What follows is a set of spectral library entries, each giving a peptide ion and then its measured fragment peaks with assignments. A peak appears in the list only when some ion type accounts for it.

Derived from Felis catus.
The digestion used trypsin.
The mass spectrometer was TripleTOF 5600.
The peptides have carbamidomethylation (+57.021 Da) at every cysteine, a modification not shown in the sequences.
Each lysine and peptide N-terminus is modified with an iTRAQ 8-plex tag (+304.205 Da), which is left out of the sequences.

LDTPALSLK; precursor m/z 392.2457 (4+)
[
272.157/5 (int ALS)
305.209/64 (cleaved tag)
369.212/10 (int PALS)
390.300/7 (a1)
418.294/58 (b1)
451.314/100 (y1)
533.322/97 (b2)
564.400/10 (y2)
616.357/34 (b3-H2O)
634.368/33 (b3)
651.437/21 (y3)
731.422/5 (b4)
802.458/14 (b5)
]
Confidence: firm, 99%

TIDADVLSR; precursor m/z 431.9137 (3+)
[
112.086/10 (R-NH3 immonium)
158.092/27 (y1-NH3)
175.119/100 (y1)
245.126/41 (y2-NH3)
262.150/28 (y2)
305.211/16 (cleaved tag)
358.213/18 (y3-NH3)
375.236/56 (y3)
378.267/10 (a1)
406.264/49 (b1)
474.303/32 (y4)
519.344/10 (b2)
589.333/30 (y5)
775.384/21 (y7)
820.424/14 (b5)
]
Confidence: firm, 99%

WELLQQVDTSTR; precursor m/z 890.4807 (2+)
[
175.120/28 (y1)
305.212/35 (cleaved tag)
463.300/40 (a1)
464.251/100 (y4)
491.288/42 (b1)
592.340/28 (a2)
620.343/55 (b2)
678.343/33 (y6)
733.425/30 (b3)
806.415/19 (y7)
846.500/32 (b4)
934.451/32 (y8)
974.548/24 (b5)
1047.552/37 (y9)
1160.634/77 (y10)
1289.675/65 (y11)
1316.736/42 (b8)
]
Confidence: firm, 99%

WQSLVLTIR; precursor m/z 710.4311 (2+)
[
159.092/44 (W immonium)
175.118/59 (y1)
288.207/17 (y2)
389.258/17 (y3)
502.330/20 (y4)
619.352/18 (b2)
801.531/22 (y7)
912.544/32 (y8-NH3)
929.565/30 (y8)
1115.637/100 (b7-NH3)
]
Confidence: firm, 99%

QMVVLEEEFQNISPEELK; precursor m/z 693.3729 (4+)
[
199.107/13 (int PE-CO)
227.105/18 (int PE)
231.115/9 (int MV)
243.133/10 (int LE)
259.094/20 (int EE)
276.132/9 (int FQ)
305.213/18 (cleaved tag)
390.174/9 (int FQN)
433.267/74 (b1)
434.285/9 (y1-NH3)
451.317/89 (y1)
536.317/13 (a2)
564.306/89 (b2)
564.407/24 (y2)
635.379/11 (a3)
663.383/100 (b3)
672.390/14 (y9-H2O 2+)
762.449/8 (b4)
822.491/12 (y4)
875.532/22 (b5)
919.537/8 (y5)
1006.568/9 (y6)
1262.665/10 (b8)
]
Confidence: firm, 99%

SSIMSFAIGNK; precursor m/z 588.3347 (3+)
[
104.052/20 (M immonium)
235.107/22 (int SF)
305.214/31 (cleaved tag)
392.250/35 (b1)
451.321/81 (y1)
461.261/38 (b2-H2O)
479.276/97 (b2)
564.375/35 (a3)
565.365/36 (y2)
574.359/37 (b3-H2O)
592.359/39 (b3)
605.352/17 (y3-NH3)
622.383/81 (y3)
723.394/80 (b4)
735.473/22 (y4)
792.422/65 (b5-H2O)
806.504/22 (y5)
810.423/100 (b5)
939.504/34 (b6-H2O)
957.488/26 (b6)
1028.537/39 (b7)
]
Confidence: firm, 99%